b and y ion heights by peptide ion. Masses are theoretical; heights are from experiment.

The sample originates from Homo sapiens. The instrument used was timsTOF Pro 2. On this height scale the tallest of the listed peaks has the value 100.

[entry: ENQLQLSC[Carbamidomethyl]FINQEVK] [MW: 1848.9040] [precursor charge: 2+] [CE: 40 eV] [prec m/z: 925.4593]
m/z (Th) | abundance % | annotation
----- | ----- | -----
372.151 | 100 | b3
375.224 | 71 | y3
485.235 | 86 | b4
503.282 | 95 | y4
613.294 | 32 | b5
617.325 | 93 | y5
726.378 | 63 | b6
730.409 | 47 | y6
813.410 | 53 | b7
877.478 | 75 | y7
973.441 | 36 | b8
1037.508 | 59 | y8
1120.509 | 36 | b9
1124.541 | 66 | y9
1233.593 | 53 | b10
1237.625 | 52 | y10
1365.683 | 23 | y11
1475.695 | 23 | b12
1478.767 | 26 | y12
END

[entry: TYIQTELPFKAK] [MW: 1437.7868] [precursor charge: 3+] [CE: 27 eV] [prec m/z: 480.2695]
m/z (Th) | abundance % | annotation
----- | ----- | -----
295.687 | 11 | y5^2
378.202 | 57 | b3
467.274 | 53 | y8^2
493.313 | 65 | y4
506.261 | 57 | b4
531.303 | 100 | y9^2
587.845 | 47 | y10^2
590.366 | 76 | y5
607.309 | 30 | b5
669.377 | 67 | y11^2
703.450 | 25 | y6
736.351 | 38 | b6
832.493 | 50 | y7
933.540 | 39 | y8
1061.599 | 27 | y9
END

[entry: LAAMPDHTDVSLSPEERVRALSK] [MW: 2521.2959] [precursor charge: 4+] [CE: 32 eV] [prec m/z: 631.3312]
m/z (Th) | abundance % | annotation
----- | ----- | -----
387.206 | 60 | b4
415.272 | 99 | y7^2
479.793 | 29 | y8^2
526.247 | 79 | b10^2
599.286 | 62 | b6
636.357 | 69 | y11^2
692.899 | 58 | y12^2
736.415 | 64 | y13^2
785.949 | 64 | y14^2
843.463 | 74 | y15^2
893.987 | 100 | y16^2
962.516 | 70 | y17^2
1020.029 | 81 | y18^2
1068.556 | 70 | y19^2
1138.520 | 47 | b11
1169.595 | 5 | y21^2
END

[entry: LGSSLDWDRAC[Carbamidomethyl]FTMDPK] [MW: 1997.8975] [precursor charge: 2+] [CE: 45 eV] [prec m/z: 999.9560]
m/z (Th) | abundance % | annotation
----- | ----- | -----
244.166 | 69 | y2
359.193 | 7 | y3
490.233 | 55 | y4
573.288 | 100 | b6
874.394 | 56 | b8
898.380 | 42 | y7
969.417 | 73 | y8
1125.518 | 61 | y9
END

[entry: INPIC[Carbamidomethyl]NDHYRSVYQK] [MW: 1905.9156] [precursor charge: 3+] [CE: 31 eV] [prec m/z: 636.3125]
m/z (Th) | abundance % | annotation
----- | ----- | -----
275.171 | 14 | y2
325.187 | 8 | b3
438.235 | 5 | y3
438.271 | 9 | b4
540.783 | 15 | y8^2
598.296 | 18 | y9^2
598.302 | 18 | b5
624.335 | 10 | y5
655.318 | 21 | y10^2
735.333 | 45 | y11^2
735.351 | 18 | b12^2
780.436 | 12 | y6
791.875 | 54 | y12^2
827.372 | 7 | b7
840.402 | 100 | y13^2
897.423 | 36 | y14^2
943.500 | 12 | y7
1080.558 | 10 | y8
1195.585 | 8 | y9
1309.628 | 15 | y10
1469.659 | 1 | y11
1469.695 | 8 | b12
END

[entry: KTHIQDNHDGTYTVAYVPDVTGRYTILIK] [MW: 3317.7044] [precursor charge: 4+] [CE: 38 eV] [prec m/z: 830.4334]
m/z (Th) | abundance % | annotation
----- | ----- | -----
373.281 | 52 | y3
545.257 | 67 | b9^2
573.768 | 48 | b10^2
582.361 | 62 | y10^2
608.352 | 38 | b5
624.292 | 31 | b11^2
688.401 | 87 | y12^2
705.823 | 13 | b12^2
723.378 | 23 | b6
737.935 | 47 | y13^2
756.347 | 50 | b13^2
805.882 | 48 | b14^2
819.467 | 69 | y14^2
841.400 | 50 | b15^2
854.985 | 49 | y15^2
904.519 | 53 | y16^2
922.932 | 100 | b16^2
972.466 | 39 | b17^2
1036.575 | 42 | y18^2
1089.507 | 21 | b9
1115.609 | 38 | y20^2
1146.529 | 42 | b10
1173.123 | 29 | y21^2
1241.652 | 28 | y22^2
1366.657 | 13 | b24^2
1375.794 | 26 | y12
END